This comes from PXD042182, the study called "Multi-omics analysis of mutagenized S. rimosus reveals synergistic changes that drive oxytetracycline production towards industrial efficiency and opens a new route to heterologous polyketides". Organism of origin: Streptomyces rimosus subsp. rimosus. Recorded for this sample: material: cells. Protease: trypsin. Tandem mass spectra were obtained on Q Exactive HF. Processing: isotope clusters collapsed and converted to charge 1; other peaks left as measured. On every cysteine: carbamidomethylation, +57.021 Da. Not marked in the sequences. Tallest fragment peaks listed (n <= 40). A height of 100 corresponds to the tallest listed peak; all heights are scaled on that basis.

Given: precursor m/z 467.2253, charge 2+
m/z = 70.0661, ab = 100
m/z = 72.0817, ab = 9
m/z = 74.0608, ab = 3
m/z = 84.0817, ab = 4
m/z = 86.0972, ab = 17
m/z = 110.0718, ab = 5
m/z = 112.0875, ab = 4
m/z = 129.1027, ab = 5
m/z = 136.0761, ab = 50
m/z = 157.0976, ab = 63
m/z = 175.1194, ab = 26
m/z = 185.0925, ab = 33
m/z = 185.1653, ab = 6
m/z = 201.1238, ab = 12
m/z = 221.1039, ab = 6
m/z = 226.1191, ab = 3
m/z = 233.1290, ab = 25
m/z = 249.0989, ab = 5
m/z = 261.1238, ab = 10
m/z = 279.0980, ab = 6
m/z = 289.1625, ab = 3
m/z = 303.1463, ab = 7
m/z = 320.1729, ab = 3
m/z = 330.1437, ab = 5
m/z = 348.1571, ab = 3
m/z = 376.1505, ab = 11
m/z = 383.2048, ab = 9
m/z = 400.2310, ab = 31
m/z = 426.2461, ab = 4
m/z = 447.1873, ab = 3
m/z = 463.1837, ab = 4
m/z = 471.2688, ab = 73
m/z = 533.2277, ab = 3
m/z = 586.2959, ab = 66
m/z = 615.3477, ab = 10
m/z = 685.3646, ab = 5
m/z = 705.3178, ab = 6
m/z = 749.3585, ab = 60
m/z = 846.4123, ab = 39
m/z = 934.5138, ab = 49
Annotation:
mz,ion
70.07,imm. P
112.09,imm. R-NH3
136.08,imm. Y
157.10,a2
175.12,y1
185.09,b2
226.12,internal PQ
233.13,internal PY-CO
261.12,internal PY
279.10,internal YD
330.14,b3-H2O
348.16,b3
376.15,internal PYD
383.20,y3-NH3
400.23,y3
447.19,internal PYDA
463.18,b4
471.27,y4
586.30,y5
749.36,y6
846.41,y7
Potential peptides:
- SPYDAPQR - confident, 99%
Calculated monoisotopic mass: 932.4352 Da | Error: +0.9 ppm | Intensity explained: 80% | Bonds covered: 6 of 7